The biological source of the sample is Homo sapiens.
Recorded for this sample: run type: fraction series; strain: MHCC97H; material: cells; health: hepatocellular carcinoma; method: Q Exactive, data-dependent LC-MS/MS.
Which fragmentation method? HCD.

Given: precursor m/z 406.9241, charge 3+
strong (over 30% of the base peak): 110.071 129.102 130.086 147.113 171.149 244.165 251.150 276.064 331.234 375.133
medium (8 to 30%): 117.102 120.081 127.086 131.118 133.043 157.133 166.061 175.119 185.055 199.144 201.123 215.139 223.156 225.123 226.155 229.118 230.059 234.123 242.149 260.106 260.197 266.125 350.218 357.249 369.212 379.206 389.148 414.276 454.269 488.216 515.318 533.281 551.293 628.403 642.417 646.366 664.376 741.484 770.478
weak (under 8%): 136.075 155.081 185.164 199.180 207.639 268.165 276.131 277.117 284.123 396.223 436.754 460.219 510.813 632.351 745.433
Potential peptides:
* VVLHQATILPK (99%)
Error: +0.7 ppm
Explained intensity: 43%
Protein: Fatty acid synthase (FASN, P49327)
Protein's organism: Homo sapiens
Precursor neutral mass: 1217.750 Da
Residues whose order the peaks leave open: A6-I8
Annotation: [(110.07, "immonium H"), (129.10, "y1-H2O"), (130.09, "y1-NH3"), (147.11, "y1"), (171.15, "a2"), (199.14, "b2"), (226.16, "y2-H2O"), (244.17, "y2"), (350.22, "internal VLH"), (357.25, "y3"), (379.21, "internal LHQ"), (454.27, "y8^2"), (510.81, "y9^2"), (642.42, "y6"), (770.48, "y7")]